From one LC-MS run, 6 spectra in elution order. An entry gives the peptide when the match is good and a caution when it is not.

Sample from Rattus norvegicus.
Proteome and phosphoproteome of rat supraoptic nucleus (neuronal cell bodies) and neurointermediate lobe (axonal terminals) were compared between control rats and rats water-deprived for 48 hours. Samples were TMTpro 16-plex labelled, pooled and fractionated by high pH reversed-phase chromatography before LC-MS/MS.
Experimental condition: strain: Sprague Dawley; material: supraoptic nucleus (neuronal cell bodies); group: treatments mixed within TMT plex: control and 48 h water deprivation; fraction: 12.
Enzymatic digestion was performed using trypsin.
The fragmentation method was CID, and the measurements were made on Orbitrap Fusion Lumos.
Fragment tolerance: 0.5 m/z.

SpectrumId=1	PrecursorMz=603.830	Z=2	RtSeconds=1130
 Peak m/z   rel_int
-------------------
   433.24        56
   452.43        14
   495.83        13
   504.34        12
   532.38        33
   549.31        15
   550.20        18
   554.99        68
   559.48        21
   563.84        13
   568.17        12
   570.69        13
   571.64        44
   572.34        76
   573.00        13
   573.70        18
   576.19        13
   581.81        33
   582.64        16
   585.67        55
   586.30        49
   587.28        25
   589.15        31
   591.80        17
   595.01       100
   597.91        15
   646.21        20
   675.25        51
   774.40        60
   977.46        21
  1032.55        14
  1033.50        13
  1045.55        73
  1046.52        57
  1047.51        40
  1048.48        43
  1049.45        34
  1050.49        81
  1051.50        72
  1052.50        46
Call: [TMTpro]-QVGGGSGGAGR
Chance of being right: 99%
Modified residues: a TMTpro tag on the N-terminus; Calculated mass: 1205.6437 Da; Backbone bonds with an ion: 5 of 10; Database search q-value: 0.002; Taxon: Rattus norvegicus; Measured neutral mass: 1205.645 Da
Assignments: precursor-H2O 2+ 595.01; b3-NH3 572.34; y10 774.40; b1 433.24; y9 675.25; b2 532.38; b3 589.15; b4 646.21; b10 1032.55; a2 or y6 504.34

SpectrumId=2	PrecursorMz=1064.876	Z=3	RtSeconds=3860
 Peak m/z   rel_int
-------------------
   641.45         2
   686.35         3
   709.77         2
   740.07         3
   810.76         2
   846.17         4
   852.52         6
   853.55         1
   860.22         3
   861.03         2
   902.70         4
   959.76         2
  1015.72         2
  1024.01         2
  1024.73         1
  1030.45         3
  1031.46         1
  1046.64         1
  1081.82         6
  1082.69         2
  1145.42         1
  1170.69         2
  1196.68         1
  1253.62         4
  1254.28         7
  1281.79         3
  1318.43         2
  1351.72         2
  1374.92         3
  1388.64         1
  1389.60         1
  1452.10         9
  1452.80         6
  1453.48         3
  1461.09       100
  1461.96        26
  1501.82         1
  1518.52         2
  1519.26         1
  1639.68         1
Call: [TMTpro]-K[TMTpro]DTQTVHSNALNEDTQDELGDPR picked at isotope +1
Chance of being right: 99%
Modified residues: a TMTpro tag on the N-terminus and a TMTpro tag on K1; Calculated mass: 3190.5988 Da; Backbone bonds with an ion: 10 of 22; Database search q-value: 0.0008; Taxon: Rattus norvegicus; Measured neutral mass: 3191.606 Da (M+1 peak)
Assignments: b21 2+ 1461.09; b21-H2O 2+ or b21-NH3 2+ 1452.10; b2 852.52; b17 2+ 1253.62; b11 2+ 902.70; b10 2+ 846.17; b6 1281.79; b19 2+ 1374.92; y9 1030.45; y6 686.35; b12 2+ 959.76; b18 2+ 1318.43; b6 2+ 641.45; b2 isotope 853.55; y12 1388.64; y12 isotope 1389.60; y9 isotope 1031.46

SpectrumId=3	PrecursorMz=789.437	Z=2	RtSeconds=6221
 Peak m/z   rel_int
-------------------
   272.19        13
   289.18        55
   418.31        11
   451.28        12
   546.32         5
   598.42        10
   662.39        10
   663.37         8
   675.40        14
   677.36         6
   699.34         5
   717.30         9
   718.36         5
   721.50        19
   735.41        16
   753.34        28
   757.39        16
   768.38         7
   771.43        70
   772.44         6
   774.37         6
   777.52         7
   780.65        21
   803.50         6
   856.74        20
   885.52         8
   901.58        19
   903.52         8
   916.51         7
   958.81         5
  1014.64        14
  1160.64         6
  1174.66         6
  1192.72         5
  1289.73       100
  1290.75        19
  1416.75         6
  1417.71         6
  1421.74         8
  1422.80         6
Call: [TMTpro]-LQELLLC[Carbamidomethyl]N[Deamidated]NR
Chance of being right: 99%
Modified residues: a TMTpro tag on the N-terminus, carbamidomethylation on C7 and deamidation on N8; Calculated mass: 1576.8568 Da; Backbone bonds with an ion: 6 of 9; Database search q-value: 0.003; Taxon: Rattus norvegicus; Measured neutral mass: 1576.859 Da
Assignments: b8 1289.73; b4-NH3 771.43; y2 289.18; precursor-H2O 2+ 780.65; b8 isotope 1290.75; b5 901.58; b6 1014.64; b3 675.40; y2-NH3 272.19; b1 418.31; y7-H2O 885.52; y7 903.52; y9 1160.64; b7 1174.66; y5 677.36

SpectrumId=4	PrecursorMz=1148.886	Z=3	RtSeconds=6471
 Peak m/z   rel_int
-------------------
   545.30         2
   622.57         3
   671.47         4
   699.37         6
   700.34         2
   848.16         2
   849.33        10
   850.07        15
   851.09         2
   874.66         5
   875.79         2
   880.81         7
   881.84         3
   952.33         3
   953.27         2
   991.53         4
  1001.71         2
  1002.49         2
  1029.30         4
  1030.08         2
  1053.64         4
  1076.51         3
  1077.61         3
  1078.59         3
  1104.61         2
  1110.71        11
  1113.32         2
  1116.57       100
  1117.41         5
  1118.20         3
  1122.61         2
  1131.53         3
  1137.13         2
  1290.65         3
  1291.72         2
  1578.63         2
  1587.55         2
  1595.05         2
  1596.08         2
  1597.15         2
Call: [TMTpro]-ATLWSQPSDSQQYFC[Carbamidomethyl]PPAPLS[Phospho]PSSRPR
Chance of being right: 80%
Other contenders: other (prob. 20%)
Measured neutral mass: 3443.636 Da
Assignments: precursor-H3PO4 3+ 1116.57; y7-NH3 849.33; y6 699.37; y18-H3PO4 2+ 1029.30; y12 2+ 671.47; b6 991.53; b9 1290.65; y9 1076.51; y12-H3PO4 2+ 622.57; y6 isotope 700.34; b9 isotope 1291.72

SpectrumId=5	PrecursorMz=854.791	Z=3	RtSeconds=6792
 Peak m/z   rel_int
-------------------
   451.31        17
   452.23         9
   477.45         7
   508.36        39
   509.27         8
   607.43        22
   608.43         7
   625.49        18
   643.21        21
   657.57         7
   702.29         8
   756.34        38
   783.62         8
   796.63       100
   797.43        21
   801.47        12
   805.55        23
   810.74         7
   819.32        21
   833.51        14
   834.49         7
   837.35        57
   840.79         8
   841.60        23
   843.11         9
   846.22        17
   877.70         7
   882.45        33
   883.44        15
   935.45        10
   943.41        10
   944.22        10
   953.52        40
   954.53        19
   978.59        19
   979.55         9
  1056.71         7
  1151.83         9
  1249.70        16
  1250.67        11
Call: [TMTpro]-VSQFLVDGVC[Carbamidomethyl]TVAN[Deamidated]C[Carbamidomethyl]VGK[TMTpro]
Chance of being right: 85%
Other contenders: other (prob. 15%)
Modified residues: a TMTpro tag on the N-terminus, carbamidomethylation on C10, deamidation on N14, carbamidomethylation on C15 and a TMTpro tag on K18; Calculated mass: 2561.3479 Da; Backbone bonds with an ion: 7 of 17; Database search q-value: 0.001; Measured neutral mass: 2561.351 Da
Assignments: b12-H2O 2+ 796.63; y6 953.52; y2 508.36; b11 2+ 756.34; y5 882.45; b12 2+ 805.55; y3 607.43; b6 or b15 2+ 978.59; y6 isotope 954.53; b9 2+ 625.49; y1 451.31; b9 1249.70; y5 isotope 883.44; y13-H2O 2+ 833.51; b9 isotope 1250.67; y6-H2O 935.45; b13 2+ 840.79; y2 isotope 509.27; y6 2+ 477.45; b17 2+ 1056.71; y3 isotope 608.43; y9 2+ 657.57

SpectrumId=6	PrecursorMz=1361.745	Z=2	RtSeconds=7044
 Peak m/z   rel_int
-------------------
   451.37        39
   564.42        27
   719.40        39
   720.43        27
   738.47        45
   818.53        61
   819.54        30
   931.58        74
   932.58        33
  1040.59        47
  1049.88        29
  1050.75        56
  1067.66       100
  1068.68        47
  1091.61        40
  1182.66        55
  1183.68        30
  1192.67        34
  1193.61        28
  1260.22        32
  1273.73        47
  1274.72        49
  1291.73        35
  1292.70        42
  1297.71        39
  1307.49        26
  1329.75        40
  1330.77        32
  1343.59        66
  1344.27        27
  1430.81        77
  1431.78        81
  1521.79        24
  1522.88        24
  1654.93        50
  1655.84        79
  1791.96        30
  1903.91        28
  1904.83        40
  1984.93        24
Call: [TMTpro]-GQTQVLC[Carbamidomethyl]TVTFDSLESSIK[TMTpro] picked at isotope +1
Chance of being right: 99%
Modified residues: a TMTpro tag on the N-terminus, carbamidomethylation on C7 and a TMTpro tag on K19; Calculated mass: 2720.4552 Da; Backbone bonds with an ion: 12 of 18; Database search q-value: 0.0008; Taxon: Rattus norvegicus; Measured neutral mass: 2721.475 Da (M+1 peak)
Assignments: y7 1067.66; y10 isotope 1431.78; y10 1430.81; b6 931.58; b5 818.53; y8 1182.66; b12 1654.93; b9-NH3 1274.72; y7 isotope 1068.68; b9-H2O 1273.73; y4 738.47; y14 isotope 1904.83; b7 1091.61; y9 1329.75; y1 451.37; b4 719.40; b9 1291.73; b8 1192.67; b6 isotope 932.58; y9 isotope 1330.77; b5 isotope 819.54; y8 isotope 1183.68; y14 1903.91; b8 isotope 1193.61; y2 564.42; b11-H2O isotope 1522.88; b11-H2O 1521.79